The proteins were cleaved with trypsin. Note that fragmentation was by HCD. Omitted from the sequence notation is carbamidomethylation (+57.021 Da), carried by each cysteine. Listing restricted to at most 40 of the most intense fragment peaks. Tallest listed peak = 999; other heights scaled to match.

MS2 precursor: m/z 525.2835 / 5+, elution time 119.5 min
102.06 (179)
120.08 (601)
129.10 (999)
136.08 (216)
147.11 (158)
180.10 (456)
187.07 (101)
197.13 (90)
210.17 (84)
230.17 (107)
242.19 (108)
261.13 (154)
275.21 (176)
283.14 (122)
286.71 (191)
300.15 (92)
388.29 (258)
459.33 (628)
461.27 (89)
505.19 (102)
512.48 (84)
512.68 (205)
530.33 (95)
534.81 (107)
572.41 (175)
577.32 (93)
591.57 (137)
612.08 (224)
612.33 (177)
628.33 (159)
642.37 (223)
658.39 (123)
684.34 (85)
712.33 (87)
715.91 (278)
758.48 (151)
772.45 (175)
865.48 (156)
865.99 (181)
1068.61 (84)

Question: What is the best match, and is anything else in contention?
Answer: LM[Oxidation]DEFKIGELFSKFYGELALKK, 0.99

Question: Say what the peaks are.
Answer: 147.11 [y1], 275.21 [y2], 388.29 [y3], 459.33 [y4], 230.17 [y4(2+)], 572.41 [y5], 286.71 [y5(2+)], 758.48 [y7], 461.27 [y8(2+)], 1068.61 [y9], 534.81 [y9(2+)], 642.37 [y11(2+)], 715.91 [y12(2+)], 772.45 [y13(2+)], 865.48 [y15(2+)], 577.32 [y15(3+)], 261.13 [b2], 505.19 [b4], 684.34 [b17(3+)], 129.10 [y1-18], 197.13 [b2-64], 512.48 [parent-64(5+)], 187.07 [internal-GE], 242.19 [internal-KI], 300.15 [internal-IGE], 102.06 [immonium E], 120.08 [immonium F], 136.08 [immonium Y], 512.68 [parent-64(5+)+i], 865.99 [y15(2+)+i]

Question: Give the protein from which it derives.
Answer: DNA-dependent protein kinase catalytic subunit (PRKDC, P78527), residues 143 to 164.

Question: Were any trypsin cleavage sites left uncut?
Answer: Missed cleavages: 3; C-terminal to K6, K13 and K21.

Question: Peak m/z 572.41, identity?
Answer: Ion: y5. m/z: 572.41. Corresponds to the last 5 residues (LALKK), charge 1+.